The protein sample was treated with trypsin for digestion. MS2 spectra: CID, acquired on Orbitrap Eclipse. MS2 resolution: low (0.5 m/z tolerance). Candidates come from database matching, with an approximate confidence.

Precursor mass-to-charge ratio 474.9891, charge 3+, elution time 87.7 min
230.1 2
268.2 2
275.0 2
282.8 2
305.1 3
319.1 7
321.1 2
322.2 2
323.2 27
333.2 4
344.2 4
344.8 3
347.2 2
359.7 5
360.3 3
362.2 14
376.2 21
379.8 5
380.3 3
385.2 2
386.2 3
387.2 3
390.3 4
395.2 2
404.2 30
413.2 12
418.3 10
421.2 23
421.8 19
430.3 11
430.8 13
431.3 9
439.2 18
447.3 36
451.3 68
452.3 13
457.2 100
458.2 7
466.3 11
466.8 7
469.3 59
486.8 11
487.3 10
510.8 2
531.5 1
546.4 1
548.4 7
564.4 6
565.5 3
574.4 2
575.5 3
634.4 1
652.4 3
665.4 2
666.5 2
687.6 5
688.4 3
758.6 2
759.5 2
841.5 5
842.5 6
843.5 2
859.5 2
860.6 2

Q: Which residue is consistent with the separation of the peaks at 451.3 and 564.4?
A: With a residue mass of 113.1, leucine or isoleucine (L/I) matches the gap of 113.1.

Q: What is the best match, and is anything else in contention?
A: [+304.2071]-LGVLATIK[+304.2071] (confidence 99%)

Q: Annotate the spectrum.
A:
- y1, 451.3
- y2, 564.4
- y3, 665.4
- b1, 418.3
- b3, 574.4
- b4, 687.6
- b5, 758.6
- b5^2+, 379.8
- b6^2+, 430.3
- b7^2+, 486.8
- b2-H2O, 457.2
- b6-H2O^2+, 421.2
- a1, 390.3
- a2, 447.3
- parent-H2O^3+, 469.3
- y1 isotope, 452.3
- b2-H2O isotope, 458.2
- y2 isotope, 565.5
- b4 isotope, 688.4

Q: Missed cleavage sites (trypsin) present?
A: No.